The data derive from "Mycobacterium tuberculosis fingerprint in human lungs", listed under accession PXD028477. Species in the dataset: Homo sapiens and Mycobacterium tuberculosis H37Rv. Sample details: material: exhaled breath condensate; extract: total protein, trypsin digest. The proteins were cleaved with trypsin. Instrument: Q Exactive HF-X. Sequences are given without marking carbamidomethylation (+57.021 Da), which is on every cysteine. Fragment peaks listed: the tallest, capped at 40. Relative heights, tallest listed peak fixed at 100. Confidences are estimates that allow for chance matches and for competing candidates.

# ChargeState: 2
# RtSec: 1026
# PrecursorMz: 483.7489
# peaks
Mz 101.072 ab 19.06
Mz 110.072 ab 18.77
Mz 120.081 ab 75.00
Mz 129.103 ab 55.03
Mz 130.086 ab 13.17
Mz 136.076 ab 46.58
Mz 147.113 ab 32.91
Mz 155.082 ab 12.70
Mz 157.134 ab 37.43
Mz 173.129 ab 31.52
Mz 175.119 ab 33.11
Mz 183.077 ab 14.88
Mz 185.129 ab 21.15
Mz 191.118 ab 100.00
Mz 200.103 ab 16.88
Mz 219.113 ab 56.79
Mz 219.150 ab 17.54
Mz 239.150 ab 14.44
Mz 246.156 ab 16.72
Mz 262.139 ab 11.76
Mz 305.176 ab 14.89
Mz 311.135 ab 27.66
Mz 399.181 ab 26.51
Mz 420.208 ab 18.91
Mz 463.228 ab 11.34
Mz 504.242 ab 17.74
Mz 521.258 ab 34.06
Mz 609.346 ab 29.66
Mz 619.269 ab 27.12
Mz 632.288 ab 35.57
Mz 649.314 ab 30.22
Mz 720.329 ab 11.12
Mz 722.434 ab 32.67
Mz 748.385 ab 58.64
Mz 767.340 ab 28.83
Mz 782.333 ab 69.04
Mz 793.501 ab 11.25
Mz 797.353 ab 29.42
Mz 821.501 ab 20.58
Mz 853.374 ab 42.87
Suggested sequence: AFVQTSADK
Est. probability: 0.99
Modifications: none; Elemental formula: C42H67N11O15; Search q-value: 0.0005; From protein: Serine/threonine-protein kinase PknH (pknH, P9WI71); Residues the ladder does not order: A1-F2, S6-A7
Assigned peaks: 191.12 [a2] | 120.08 [Imm-F] | 748.39 [y7] | 219.11 [b2] | 129.10 [y1-H2O] | 632.29 [y6-NH3] | 521.26 [y5] | 147.11 [y1] | 649.31 [y6] | 101.07 [Imm-Q] | 420.21 [y4] | 130.09 [y1-NH3] | 262.14 [y2]